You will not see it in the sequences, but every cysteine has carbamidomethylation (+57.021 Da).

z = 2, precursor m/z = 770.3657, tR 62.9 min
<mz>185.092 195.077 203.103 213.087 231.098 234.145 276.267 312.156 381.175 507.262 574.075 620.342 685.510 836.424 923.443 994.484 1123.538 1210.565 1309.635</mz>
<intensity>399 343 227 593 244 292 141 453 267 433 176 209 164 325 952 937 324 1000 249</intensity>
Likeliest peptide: ETVSEASSEICLSK, probability 99%
Mods: only the fixed ones; Molecular formula: C62H106N16O27S; Monoisotopic mass: 1538.7134 Da; Precursor mass error: +2.2 ppm; Bonds covered: 9 of 13; From protein: Elongation factor 2 (BV898_00862, A0A1W0XCE6); Protein's organism: Hypsibius exemplaris; Neutral mass: 1538.717 Da; Residues the ladder does not order: E1-T2, S8-E9, C11-L12, S13-K14
Matched peaks:
* 203.103 = a(2)
* 213.087 = b(2)-H2O
* 231.098 = b(2)
* 234.145 = y(2)
* 312.156 = b(3)-H2O
* 507.262 = y(4)
* 620.342 = y(5)
* 836.424 = y(7)
* 923.443 = y(8)
* 994.484 = y(9)
* 1123.538 = y(10)
* 1210.565 = y(11)
* 1309.635 = y(12)

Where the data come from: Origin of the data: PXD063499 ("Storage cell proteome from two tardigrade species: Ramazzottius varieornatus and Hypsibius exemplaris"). The study's record names Ramazzottius varieornatus and Hypsibius exemplaris. Recorded for this sample: material: storage cells; treatment: starved 48 h. The peptides come from proteins digested with trypsin. Note that the data were acquired on Orbitrap Exploris 480 with HCD fragmentation.